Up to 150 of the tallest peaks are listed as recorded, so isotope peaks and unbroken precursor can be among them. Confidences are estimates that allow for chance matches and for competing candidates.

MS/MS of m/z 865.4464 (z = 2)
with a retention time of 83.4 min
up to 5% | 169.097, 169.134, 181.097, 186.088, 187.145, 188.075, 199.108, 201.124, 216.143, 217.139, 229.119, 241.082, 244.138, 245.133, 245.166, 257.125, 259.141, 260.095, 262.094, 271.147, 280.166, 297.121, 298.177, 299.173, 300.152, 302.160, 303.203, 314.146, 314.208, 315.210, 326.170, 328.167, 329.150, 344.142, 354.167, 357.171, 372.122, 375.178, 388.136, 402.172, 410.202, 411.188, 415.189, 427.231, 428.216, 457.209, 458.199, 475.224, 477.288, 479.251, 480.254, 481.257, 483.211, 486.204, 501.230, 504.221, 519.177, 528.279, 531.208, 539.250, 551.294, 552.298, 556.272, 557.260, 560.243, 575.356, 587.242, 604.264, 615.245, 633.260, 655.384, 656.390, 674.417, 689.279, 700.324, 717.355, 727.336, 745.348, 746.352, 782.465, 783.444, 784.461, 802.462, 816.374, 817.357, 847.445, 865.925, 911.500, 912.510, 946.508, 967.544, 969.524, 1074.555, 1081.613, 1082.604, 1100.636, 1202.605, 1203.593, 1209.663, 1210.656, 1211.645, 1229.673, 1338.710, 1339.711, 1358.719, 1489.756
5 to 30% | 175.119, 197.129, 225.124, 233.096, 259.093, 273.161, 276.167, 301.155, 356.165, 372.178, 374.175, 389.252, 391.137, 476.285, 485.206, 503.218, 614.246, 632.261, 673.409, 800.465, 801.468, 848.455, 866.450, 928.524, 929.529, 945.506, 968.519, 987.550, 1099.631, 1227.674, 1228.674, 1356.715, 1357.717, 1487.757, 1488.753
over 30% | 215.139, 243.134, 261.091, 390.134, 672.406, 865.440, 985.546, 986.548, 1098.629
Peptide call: EIMEEIGQQPVSLTR
Posterior probability: 0.99
Modifications: none
Theoretical neutral mass: 1728.8716 Da
Precursor error: +3.8 ppm
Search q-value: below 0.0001
Source protein: Lambda-crystallin-like protein (101740023, A0A8R1WNR1)
Location: 175-189
Measured neutral mass: 1728.878 Da
Peak labels:
| m/z | ion |
|---|---|
| 169.134 | internal-PV-CO |
| 175.119 | y1 |
| 186.088 | internal-GQ |
| 197.129 | internal-PV |
| 201.124 | internal-SL |
| 215.139 | a2 |
| 216.143 | a2 isotope |
| 217.139 | internal-IM-CO |
| 225.124 | b2-H2O |
| 233.096 | internal-ME-CO |
| 241.082 | internal-EE-H2O |
| 243.134 | b2 |
| 244.138 | b2 isotope |
| 245.133 | internal-IM |
| 257.125 | internal-QQ |
| 259.093 | internal-EE |
| 259.141 | y2-NH3 |
| 260.095 | internal-EE isotope |
| 261.091 | internal-ME |
| 262.094 | internal-ME isotope |
| 276.167 | y2 |
| 299.173 | internal-IGQ |
| 314.146 | internal-GQQ |
| 354.167 | internal-EEI-H2O |
| 356.165 | b3-H2O |
| 357.171 | b3-H2O isotope |
| 372.122 | internal-MEE-H2O |
| 372.178 | internal-EEI |
| 374.175 | b3 |
| 375.178 | b3 isotope |
| 389.252 | y3 |
| 390.134 | internal-MEE |
| 391.137 | internal-MEE isotope |
| 427.231 | internal-IGQQ |
| 428.216 | internal-EIGQ |
| 475.224 | a4 |
| 476.285 | y4 |
| 477.288 | y4 isotope |
| 485.206 | b4-H2O |
| 486.204 | b4-H2O isotope |
| 503.218 | b4 |
| 504.221 | b4 isotope |
| 575.356 | y5 |
| 604.264 | a5 |
| 614.246 | b5-H2O |
| 615.245 | b5-H2O isotope |
| 632.261 | b5 |
| 633.260 | b5 isotope |
| 655.384 | y6-NH3 |
| 656.390 | y6-NH3 isotope |
| 672.406 | y6 |
| 673.409 | y6 isotope |
| 674.417 | y6 2nd isotope |
| 717.355 | a6 |
| 727.336 | b6-H2O |
| 745.348 | b6 |
| 746.352 | b6 isotope |
| 783.444 | y7-NH3 |
| 800.465 | y7 |
| 801.468 | y7 isotope |
| 865.440 | p++ |
| 911.500 | y8-NH3 |
| 912.510 | y8-NH3 isotope |
| 928.524 | y8 |
| 929.529 | y8 isotope |
| 968.519 | y9-NH3 |
| 969.524 | y9-NH3 isotope |
| 985.546 | y9 |
| 986.548 | y9 isotope |
| 987.550 | y9 2nd isotope |
| 1081.613 | y10-NH3 |
| 1098.629 | y10 |
| 1099.631 | y10 isotope |
| 1100.636 | y10 2nd isotope |
| 1209.663 | y11-H2O |
| 1210.656 | y11-NH3 |
| 1227.674 | y11 |
| 1228.674 | y11 isotope |
| 1229.673 | y11 2nd isotope |
| 1338.710 | y12-H2O |
| 1339.711 | y12-H2O isotope |
| 1356.715 | y12 |
| 1357.717 | y12 isotope |
| 1358.719 | y12 2nd isotope |
| 1487.757 | y13 |
| 1488.753 | y13 isotope |
| 1489.756 | y13 2nd isotope |

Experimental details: Material from Bombyx mori was analysed. The sample: material: whole animal; time: pupa, day 3 post-pupation; stage: pupa. The proteins had been digested by trypsin. Spectra were recorded on Orbitrap Exploris 480 using HCD fragmentation.